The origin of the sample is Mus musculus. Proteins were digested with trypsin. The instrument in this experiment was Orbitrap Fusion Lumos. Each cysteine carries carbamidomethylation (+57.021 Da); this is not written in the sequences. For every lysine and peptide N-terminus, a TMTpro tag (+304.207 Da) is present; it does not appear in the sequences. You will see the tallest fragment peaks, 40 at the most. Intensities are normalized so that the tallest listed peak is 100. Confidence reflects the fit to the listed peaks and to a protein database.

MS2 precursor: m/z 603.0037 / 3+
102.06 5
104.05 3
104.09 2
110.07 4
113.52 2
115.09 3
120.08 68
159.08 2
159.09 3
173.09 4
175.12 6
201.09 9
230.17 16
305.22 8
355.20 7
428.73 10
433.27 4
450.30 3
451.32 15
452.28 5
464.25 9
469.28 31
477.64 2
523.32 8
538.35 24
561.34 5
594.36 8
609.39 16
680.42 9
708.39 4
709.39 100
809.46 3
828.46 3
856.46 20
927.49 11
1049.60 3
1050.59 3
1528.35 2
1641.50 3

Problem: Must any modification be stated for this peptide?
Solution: Nope.

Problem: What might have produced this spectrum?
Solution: FAADFAAEAASK (0.99)

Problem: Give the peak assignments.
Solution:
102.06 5 immonium E
104.05 3 unassigned
104.09 2 unassigned
110.07 4 unassigned
113.52 2 unassigned
115.09 3 unassigned
120.08 68 immonium F
159.08 2 AS internal
159.09 3 unassigned
173.09 4 AE-CO internal
175.12 6 unassigned
201.09 9 AE internal
230.17 16 unassigned
305.22 8 tag ion
355.20 7 unassigned
428.73 10 unassigned
433.27 4 unassigned
450.30 3 unassigned
451.32 15 y1
452.28 5 b1
464.25 9 unassigned
469.28 31 unassigned
477.64 2 unassigned
523.32 8 b2
538.35 24 y2
561.34 5 unassigned
594.36 8 b3
609.39 16 y3
680.42 9 y4
708.39 4 unassigned
709.39 100 b4
809.46 3 y5
828.46 3 a5
856.46 20 b5
927.49 11 b6
1049.60 3 unassigned
1050.59 3 unassigned
1528.35 2 unassigned
1641.50 3 unassigned

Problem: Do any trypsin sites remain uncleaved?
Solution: Zero.

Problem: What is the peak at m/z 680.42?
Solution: m/z 680.42 is assigned as y4, that is, the last 4 residues (AASK), charge 1+.